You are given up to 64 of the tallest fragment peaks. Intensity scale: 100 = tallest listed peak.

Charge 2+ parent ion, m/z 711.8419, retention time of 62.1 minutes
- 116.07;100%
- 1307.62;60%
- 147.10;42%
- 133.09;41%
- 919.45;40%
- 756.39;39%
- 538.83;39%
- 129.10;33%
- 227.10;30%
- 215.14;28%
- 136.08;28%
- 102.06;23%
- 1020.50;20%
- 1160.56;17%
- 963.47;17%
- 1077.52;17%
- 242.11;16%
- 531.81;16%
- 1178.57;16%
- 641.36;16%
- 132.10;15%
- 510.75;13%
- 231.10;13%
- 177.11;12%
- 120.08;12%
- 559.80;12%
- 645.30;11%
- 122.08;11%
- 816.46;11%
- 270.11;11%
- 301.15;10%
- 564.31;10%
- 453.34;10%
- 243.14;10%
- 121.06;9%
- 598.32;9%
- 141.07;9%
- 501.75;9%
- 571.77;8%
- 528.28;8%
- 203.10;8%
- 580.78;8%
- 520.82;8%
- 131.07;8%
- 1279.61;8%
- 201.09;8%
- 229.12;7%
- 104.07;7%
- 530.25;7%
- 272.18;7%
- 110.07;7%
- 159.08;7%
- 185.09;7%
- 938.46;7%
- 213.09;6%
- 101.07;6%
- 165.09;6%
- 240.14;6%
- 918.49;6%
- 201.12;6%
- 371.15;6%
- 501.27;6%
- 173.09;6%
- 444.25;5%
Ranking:
1. REIEIDYTGTEP: 0.99
Modifications: none
Molecular formula: C61H95N15O24
Calculated monoisotopic mass: 1421.6674 Da
Explained intensity: 55%
Cleavages seen: 8 of 11
Protein: Cell cycle control protein 50A (TMEM30A, Q9NV96)
Protein positions: 76-87
Protein's organism: Homo sapiens
Precursor neutral mass: 1421.669 Da
Residues whose order the peaks leave open: R1-E4
Peak assignments: y1 = 116.07, b11 = 1307.62, b7 = 919.45, b6 = 756.39, y2-H2O = 227.10, int EI-CO = 215.14, immonium Y = 136.08, immonium E = 102.06, b8 = 1020.50, b10-H2O = 1160.56, b9 = 1077.52, b10 = 1178.57, b5 = 641.36, b8^2 = 510.75, int TE = 231.10, b11-H2O^2 = 645.30, int EI = 243.14, int TG-H2O = 141.07, b8-H2O^2 = 501.75, b4 = 528.28, int TE-CO = 203.10, b10-H2O^2 = 580.78, a11 = 1279.61, int ID = 229.12, int TG = 159.08, int TE-H2O = 213.09, int ID-CO = 201.12

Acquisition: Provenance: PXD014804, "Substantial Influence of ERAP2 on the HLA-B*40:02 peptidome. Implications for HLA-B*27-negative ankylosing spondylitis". Source species: Homo sapiens. Experimental condition: strain: HMy2.C1R transfected with HLA-B*40:02; material: B lymphoblastoid cells; extract: HLA class I-bound peptides (W6/32 immunoaffinity, acid elution). The peptides were not produced by a protease digestion step. Instrument and fragmentation method: Q Exactive, HCD.